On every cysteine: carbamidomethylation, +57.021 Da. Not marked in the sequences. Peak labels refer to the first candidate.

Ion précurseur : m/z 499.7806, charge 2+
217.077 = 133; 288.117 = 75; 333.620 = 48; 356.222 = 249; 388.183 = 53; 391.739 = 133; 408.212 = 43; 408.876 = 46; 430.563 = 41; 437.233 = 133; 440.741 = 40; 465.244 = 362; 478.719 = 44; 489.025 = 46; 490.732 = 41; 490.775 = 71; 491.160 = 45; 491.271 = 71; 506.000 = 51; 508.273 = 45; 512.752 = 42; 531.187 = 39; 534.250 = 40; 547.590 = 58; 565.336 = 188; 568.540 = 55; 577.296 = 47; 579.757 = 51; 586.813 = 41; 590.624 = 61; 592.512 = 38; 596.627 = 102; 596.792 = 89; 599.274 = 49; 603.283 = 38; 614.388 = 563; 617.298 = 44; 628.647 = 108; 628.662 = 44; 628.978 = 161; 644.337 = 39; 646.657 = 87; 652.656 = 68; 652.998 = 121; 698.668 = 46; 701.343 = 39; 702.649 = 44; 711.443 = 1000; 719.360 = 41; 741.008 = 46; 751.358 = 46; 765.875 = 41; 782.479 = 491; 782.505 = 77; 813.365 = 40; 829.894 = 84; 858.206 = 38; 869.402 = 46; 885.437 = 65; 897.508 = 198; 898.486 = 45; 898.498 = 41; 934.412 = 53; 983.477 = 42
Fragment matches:
y(6) 711.443
y(5) 614.388
y(7) 782.479
y(6)(2+) 356.222
y(8) 897.508
internal PPELK 565.336
y(7)(2+) 391.739
b(3) 288.117
precursor-NH3(2+) 491.271
precursor-H2O(2+) 490.775
y(8)-NH3(2+) 440.741
Peptide: TDAPPELKK
Posterior probability: 99%
Modified residues: none | Molecular formula: C44H75N11O15 | Theoretical neutral mass: 997.5444 Da | Precursor error: +2.2 ppm | Explained intensity: 48% | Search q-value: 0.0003 | Protein match: Gelsolin-like domain-containing protein (NEF87_004609, A0ABY6HXS0) | Position in protein: 143-151 | Measured neutral mass: 997.547 Da | Order not fixed by the main ion series: P5-K9

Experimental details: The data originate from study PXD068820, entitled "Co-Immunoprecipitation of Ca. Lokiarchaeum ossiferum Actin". Species sampled: Candidatus Lokiarchaeum ossiferum. Conditions of this sample: material: formaldehyde-crosslinked cell lysate; treatment: anti-Lokiactin antibody pull-down; extract: immunoprecipitation, on-bead digest. The protease here was trypsin. Instrument = timsTOF HT.